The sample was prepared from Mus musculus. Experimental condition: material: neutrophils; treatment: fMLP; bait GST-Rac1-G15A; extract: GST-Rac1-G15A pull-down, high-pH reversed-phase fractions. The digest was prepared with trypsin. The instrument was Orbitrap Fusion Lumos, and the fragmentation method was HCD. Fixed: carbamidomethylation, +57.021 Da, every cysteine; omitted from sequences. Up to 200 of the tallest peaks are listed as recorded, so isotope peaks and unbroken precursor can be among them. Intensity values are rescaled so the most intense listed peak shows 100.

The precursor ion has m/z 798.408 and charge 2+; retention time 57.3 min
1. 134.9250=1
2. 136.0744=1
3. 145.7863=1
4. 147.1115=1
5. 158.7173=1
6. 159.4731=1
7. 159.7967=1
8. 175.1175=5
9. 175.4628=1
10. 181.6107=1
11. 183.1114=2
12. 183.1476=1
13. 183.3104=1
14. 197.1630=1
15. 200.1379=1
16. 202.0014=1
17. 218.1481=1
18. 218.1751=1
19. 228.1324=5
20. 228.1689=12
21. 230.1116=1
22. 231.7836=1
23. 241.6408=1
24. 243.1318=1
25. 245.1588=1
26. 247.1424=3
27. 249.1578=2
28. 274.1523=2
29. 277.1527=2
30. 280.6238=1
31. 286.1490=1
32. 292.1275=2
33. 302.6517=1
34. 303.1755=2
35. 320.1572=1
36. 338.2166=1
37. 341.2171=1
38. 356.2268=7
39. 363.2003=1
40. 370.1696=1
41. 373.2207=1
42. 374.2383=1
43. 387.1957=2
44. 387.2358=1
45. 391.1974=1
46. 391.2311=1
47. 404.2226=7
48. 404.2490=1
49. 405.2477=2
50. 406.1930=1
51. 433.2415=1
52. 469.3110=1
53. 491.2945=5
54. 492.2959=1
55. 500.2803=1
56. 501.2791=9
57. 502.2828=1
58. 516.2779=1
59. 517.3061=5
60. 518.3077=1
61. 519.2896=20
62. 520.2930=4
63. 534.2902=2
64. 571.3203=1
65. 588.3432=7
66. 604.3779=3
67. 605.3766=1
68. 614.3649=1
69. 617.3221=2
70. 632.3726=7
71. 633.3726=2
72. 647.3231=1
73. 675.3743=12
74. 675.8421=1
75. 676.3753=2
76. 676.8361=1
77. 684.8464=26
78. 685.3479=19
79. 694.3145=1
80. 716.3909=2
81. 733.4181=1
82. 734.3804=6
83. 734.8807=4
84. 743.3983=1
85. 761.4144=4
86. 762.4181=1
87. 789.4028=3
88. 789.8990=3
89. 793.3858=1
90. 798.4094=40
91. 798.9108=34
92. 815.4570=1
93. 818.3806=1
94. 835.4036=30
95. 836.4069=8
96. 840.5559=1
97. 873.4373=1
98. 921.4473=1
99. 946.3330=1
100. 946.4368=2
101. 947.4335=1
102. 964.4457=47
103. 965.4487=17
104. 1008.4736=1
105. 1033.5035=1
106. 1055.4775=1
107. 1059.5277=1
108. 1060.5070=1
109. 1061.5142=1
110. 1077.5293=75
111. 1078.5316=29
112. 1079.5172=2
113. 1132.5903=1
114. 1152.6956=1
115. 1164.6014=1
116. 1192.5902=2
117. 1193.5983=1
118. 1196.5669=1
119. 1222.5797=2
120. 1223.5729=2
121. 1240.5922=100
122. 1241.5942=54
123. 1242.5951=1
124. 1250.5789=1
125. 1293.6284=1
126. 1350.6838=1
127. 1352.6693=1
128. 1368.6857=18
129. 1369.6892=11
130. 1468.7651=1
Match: GAVKYLECSALTQR
Confidence: almost certain, 99%
Other contenders: nothing close
PTMs: only the fixed ones
Backbone bonds with an ion: 12 of 13
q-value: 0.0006
From protein: Ras-related C3 botulinum toxin substrate 1 (Rac1, P63001)
Measured neutral mass: 1594.801 Da
Specificity: one end was not made by the enzyme
What each peak is: imm. Y at 136.0744; y1 at 175.1175; a3 at 200.1379; b3 at 228.1324; int VK at 228.1689; int TQ at 230.1116; int LE at 243.1318; int YL-CO at 249.1578; int YL at 277.1527; y2-NH3 at 286.1490; y2 at 303.1755; b4-H2O at 338.2166; b4 at 356.2268; y3-NH3 at 387.1957; int VKY at 391.2311; y3 at 404.2226; int KYL at 405.2477; int YLE at 406.1930; a5 at 491.2945; a5 M+1 at 492.2959; y4-NH3 at 500.2803; b5-H2O at 501.2791; b5-H2O M+1 at 502.2828; y4 at 517.3061; y4 M+1 at 518.3077; b5 at 519.2896; b5 M+1 at 520.2930; int KYLE at 534.2902; y5-NH3 at 571.3203; y5 at 588.3432; a6 at 604.3779; a6 M+1 at 605.3766; b6-H2O at 614.3649; b6 at 632.3726; b6 M+1 at 633.3726; b12++ at 647.3231; y6 at 675.3743; y11-H2O++ at 675.8421; y6 M+1 at 676.3753; y11++ at 684.8464; y11++ M+1 at 685.3479; a7 at 733.4181; y12++ at 734.3804; y12++ M+1 at 734.8807; b7-H2O at 743.3983; b7 at 761.4144; b7 M+1 at 762.4181; precursor-H2O++ at 789.4028; precursor-H2O++ M+1 at 789.8990; precursor++ at 798.4094; precursor++ M+1 at 798.9108; y7-NH3 at 818.3806; y7 at 835.4036; y7 M+1 at 836.4069; b8 at 921.4473; y8-H2O at 946.4368; y8-H2O M+1 at 947.4335; y8 at 964.4457; y8 M+1 at 965.4487; b9 at 1008.4736; y9-H2O at 1059.5277; y9-NH3 at 1060.5070; y9-NH3 M+1 at 1061.5142; y9 at 1077.5293; y9 M+1 at 1078.5316; b10 at 1079.5172; a11 at 1164.6014; b11 at 1192.5902; b11 M+1 at 1193.5983; y10-H2O at 1222.5797; y10-NH3 at 1223.5729; y10 at 1240.5922; y10 M+1 at 1241.5942; y10 M+2 at 1242.5951; y11-H2O at 1350.6838; y11 at 1368.6857; y11 M+1 at 1369.6892